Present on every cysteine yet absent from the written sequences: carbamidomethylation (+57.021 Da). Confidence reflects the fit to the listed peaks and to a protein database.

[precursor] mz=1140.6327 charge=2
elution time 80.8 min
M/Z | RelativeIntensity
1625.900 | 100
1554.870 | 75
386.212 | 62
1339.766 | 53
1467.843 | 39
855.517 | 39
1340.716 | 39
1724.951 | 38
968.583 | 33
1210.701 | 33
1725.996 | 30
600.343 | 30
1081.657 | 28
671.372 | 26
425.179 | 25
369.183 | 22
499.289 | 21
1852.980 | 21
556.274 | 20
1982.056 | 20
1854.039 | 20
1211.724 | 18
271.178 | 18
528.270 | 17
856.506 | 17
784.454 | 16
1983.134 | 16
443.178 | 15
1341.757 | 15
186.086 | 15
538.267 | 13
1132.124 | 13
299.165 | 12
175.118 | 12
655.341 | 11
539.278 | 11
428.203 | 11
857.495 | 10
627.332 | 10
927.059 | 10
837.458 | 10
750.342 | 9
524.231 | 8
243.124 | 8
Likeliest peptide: GGAIEGAVASKEEILALATLPNR 0.99
PTMs: none
Calculated mass: 2279.2485 Da
Explained intensity: 71%
Cleavages seen: 18 of 22
From protein: Large ribosomal subunit protein uL10 (rplJ, Q04JZ3)
Observed mass: 2279.251 Da
Order not shown by the fragments: G1-A3, G6-A7, P21-N22
Ions assigned:
ion	m/z
y(15)	1625.90
y(14)	1554.87
y(3)	386.21
y(12)	1339.77
y(13)	1467.84
y(8)	855.52
y(16)	1724.95
y(9)	968.58
y(11)	1210.70
y(5)	600.34
y(10)	1081.66
y(6)	671.37
y(3)-NH3	369.18
y(4)	499.29
b(7)	556.27
y(19)	1982.06
a(7)	528.27
y(7)	784.45
b(3)	186.09
b(7)-H2O	538.27
precursor-NH3++	1132.12
b(4)	299.17
y(1)	175.12
b(8)	655.34
b(5)	428.20

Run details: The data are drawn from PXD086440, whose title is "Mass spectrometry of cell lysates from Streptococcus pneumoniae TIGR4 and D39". The study covers Streptococcus pneumoniae TIGR4 and Streptococcus pneumoniae D39. The sample: strain: TIGR4; genotype: wild type; material: cell lysate; extract: size-exclusion fractions 4-5, >10 kDa, SDS-PAGE band. Proteolysis: trypsin. The mass spectrometer was Q Exactive HF.